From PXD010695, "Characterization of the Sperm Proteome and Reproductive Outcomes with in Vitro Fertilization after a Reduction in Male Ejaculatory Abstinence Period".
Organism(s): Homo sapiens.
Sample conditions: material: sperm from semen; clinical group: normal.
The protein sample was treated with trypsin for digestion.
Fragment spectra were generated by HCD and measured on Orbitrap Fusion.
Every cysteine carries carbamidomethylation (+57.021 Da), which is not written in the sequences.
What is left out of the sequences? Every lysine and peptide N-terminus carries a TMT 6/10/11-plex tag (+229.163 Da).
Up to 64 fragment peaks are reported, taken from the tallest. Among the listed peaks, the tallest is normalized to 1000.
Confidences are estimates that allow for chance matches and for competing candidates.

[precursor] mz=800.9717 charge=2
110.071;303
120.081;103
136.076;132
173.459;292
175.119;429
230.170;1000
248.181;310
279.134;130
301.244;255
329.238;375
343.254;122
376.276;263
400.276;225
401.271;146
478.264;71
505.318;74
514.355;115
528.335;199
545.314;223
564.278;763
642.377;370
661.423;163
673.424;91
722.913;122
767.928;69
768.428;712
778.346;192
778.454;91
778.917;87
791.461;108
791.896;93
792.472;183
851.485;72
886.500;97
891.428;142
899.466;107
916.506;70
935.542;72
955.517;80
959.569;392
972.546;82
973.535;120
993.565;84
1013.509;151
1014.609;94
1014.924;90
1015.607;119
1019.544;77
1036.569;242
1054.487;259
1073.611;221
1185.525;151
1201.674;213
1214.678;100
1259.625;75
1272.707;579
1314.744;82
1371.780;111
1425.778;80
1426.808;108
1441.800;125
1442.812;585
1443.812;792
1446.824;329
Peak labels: 175.119 [y1], 959.569 [y8], 1073.611 [y9], 1201.674 [y10], 1272.707 [y11], 329.238 [b1], 400.276 [b2], 528.335 [b3], 642.377 [b4], 886.500 [b6], 973.535 [b7], 1214.678 [b9], 955.517 [b7-H2O], 301.244 [a1], 120.081 [Imm-F], 230.170 [whole tag]
Best candidate: VAQNPFSIQVIR 99%
Formula: C70[13C]4H122N19[15N]O19 | Mass error: -0.7 ppm | Intensity explained: 35% | Bond coverage: 8 of 11 | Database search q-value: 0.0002